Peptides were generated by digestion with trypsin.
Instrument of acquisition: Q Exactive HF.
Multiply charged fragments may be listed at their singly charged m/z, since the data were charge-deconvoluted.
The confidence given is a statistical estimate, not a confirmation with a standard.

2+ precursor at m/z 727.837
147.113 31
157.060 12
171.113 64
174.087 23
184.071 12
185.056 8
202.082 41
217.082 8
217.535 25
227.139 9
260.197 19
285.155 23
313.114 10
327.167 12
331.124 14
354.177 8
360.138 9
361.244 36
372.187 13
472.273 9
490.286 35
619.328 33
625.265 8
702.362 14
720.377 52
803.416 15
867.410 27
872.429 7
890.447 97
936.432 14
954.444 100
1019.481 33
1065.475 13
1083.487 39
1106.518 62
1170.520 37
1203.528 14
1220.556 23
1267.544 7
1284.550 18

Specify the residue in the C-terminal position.
Lysine, i.e. K.

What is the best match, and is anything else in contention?
GLNSESM[Oxidation]TEETLK
Assignment confidence: 0.99

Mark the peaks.
147.113 is y1 | 260.197 is y2 | 361.244 is y3 | 490.286 is y4 | 619.328 is y5 | 720.377 is y6 | 867.410 is y7 | 954.444 is y8 | 1083.487 is y9 | 1170.520 is y10 | 1284.550 is y11 | 171.113 is b2 | 285.155 is b3 | 372.187 is b4 | 472.273 is y4-H2O | 702.362 is y6-H2O | 803.416 is y7-CH4SO | 890.447 is y8-CH4SO | 936.432 is y8-H2O | 1019.481 is y9-CH4SO | 1065.475 is y9-H2O | 1106.518 is y10-CH4SO | 1220.556 is y11-CH4SO | 1267.544 is y11-NH3 | 354.177 is b4-H2O | 174.087 is internal-NS-CO | 184.071 is internal-NS-H2O | 202.082 is internal-NS | 217.082 is internal-SE | 313.114 is internal-NSE-H2O | 331.124 is internal-NSE | 360.138 is internal-TEE